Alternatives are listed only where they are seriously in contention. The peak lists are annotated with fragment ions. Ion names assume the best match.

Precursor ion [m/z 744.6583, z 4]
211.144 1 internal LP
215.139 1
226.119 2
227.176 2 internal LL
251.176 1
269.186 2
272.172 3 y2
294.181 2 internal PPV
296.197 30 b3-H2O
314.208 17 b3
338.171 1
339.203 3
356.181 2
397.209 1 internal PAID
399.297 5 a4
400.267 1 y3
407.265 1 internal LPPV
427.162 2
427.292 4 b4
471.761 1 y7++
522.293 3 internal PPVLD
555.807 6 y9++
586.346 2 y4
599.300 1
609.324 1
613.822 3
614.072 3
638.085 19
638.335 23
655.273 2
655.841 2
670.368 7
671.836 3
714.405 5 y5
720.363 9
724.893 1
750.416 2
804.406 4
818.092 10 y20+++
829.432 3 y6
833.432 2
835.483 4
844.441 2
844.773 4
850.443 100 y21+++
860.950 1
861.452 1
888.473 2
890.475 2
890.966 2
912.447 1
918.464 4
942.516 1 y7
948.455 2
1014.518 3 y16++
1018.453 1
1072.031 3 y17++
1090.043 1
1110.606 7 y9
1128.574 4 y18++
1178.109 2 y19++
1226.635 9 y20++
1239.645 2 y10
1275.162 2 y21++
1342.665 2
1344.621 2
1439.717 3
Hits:
* LSLLPPVLDQFDREIEPAIDQWKPR, probability 99%
Monoisotopic mass: 2974.5916 Da
Precursor mass error: +4.2 ppm
Cleavages seen: 15 of 24
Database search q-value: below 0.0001
Protein match: Lethal (3) 80Fj, isoform A (l(3)80Fj, Q7PLL6)
Taxon: Drosophila melanogaster
Observed mass: 2974.604 Da
Order taken from the database: L1-L3, Q10-I15, P17-A18, P24-R25

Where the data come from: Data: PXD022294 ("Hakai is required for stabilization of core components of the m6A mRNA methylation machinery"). Taxon: Drosophila melanogaster. The sample: strain: S2R+; material: cells; genotype: control knockdown (lacZ dsRNA). enzyme=trypsin. Acquisition: HCD on Q Exactive Plus.